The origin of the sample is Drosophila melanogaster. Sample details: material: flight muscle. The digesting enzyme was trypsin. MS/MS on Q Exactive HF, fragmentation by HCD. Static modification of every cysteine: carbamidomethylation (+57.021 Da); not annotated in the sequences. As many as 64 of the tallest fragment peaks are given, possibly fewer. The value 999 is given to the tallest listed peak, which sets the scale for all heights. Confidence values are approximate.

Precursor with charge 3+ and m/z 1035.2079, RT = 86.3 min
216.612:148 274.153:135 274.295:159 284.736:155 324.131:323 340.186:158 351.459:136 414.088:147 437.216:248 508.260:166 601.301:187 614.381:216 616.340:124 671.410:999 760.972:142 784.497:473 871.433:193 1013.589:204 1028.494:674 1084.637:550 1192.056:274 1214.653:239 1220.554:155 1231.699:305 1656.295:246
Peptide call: SPLTGNDLTEPIEFNLMFATQIGPTGLVK
Conf.: very likely, 90%
Other possibilities: nothing close
Modifications: none
Elemental formula: C140H223N33O44S
Theoretical neutral mass: 3102.5947 Da
Error: +2.3 ppm
Share of listed intensity explained: 56%
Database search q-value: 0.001
Taxon: Drosophila melanogaster
Stretches of unproven order: S1-E10, P11-M17, T20-Q21, P24-K29
Fragment annotation: int. EPI 340.19, int. PIEFN 601.30, y6 614.38, y7 671.41, y8 784.50, y10 1013.59, b10 1028.49, y11 1084.64, y12 1231.70